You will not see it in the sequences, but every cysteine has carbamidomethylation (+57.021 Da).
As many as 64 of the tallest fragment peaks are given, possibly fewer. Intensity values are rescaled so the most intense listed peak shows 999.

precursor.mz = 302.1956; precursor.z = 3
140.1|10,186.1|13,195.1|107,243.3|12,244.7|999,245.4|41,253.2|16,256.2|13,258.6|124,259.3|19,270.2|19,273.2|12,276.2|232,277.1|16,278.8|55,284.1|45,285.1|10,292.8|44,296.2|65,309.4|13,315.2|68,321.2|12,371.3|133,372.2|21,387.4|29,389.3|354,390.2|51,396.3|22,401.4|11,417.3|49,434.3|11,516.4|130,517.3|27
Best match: LRFVLTR
Est. probability: 0.99
Formula: C42H73N13O9 | Precursor mass error: -0.5 ppm | Share of listed intensity explained: 82% | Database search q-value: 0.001 | Protein: PDZ domain-containing protein 8 (Pdzd8, B9EJ80) | Residues: 228-234 | Taxon: Mus musculus | Neutral mass: 903.565 Da
Fragment matches: y2+ 276.2; y3+ 389.3; y3++ 195.1; y4++ 244.7; y6++ 396.3; b3+ 417.3; b4+ 516.4; b4++ 258.6; b5++ 315.2; y3-H2O+ 371.3; y3+ M+1 390.2; b4+ M+1 517.3

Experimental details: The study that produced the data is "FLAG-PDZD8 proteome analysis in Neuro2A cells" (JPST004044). This sample is of Mus musculus origin. The sample: strain: Neuro2A; material: cells; extract: FLAG immunoprecipitate. The protease here was trypsin. For these measurements the instrument was LTQ Orbitrap. Fragments were measured at unit resolution, so match them within 0.5 m/z.